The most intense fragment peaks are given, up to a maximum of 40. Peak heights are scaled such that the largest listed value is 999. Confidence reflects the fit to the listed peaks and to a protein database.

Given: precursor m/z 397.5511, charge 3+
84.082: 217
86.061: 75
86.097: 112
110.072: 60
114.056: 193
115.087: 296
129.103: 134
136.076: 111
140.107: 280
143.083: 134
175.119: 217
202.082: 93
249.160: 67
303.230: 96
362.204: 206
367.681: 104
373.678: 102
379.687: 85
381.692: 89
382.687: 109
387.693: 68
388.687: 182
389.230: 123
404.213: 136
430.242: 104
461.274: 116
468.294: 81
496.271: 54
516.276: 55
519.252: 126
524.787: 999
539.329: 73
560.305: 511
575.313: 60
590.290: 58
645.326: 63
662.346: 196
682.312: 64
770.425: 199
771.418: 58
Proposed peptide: AAGK[+56.0262]YRQQGR [0.90]
Chemical formula: C50H83N19O15; Theoretical neutral mass: 1189.6316 Da; Bonds covered: 5 of 9; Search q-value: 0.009; Organism: Homo sapiens; Order taken from the database: Y5-G9
What each peak is: 524.787 = y8++, 560.305 = y9++, 115.087 = a2, 175.119 = y1, 404.213 = y6++, 143.083 = b2, 136.076 = imm Y, 516.276 = y8-NH3++, 496.271 = y7++

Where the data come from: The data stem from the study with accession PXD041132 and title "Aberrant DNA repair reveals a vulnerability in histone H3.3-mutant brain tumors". Species sampled: Homo sapiens. Recorded for this sample: strain: U2OS; material: cells (histone gel bands from total extract). Digest: trypsin. Data were collected with HCD fragmentation on Q Exactive HF.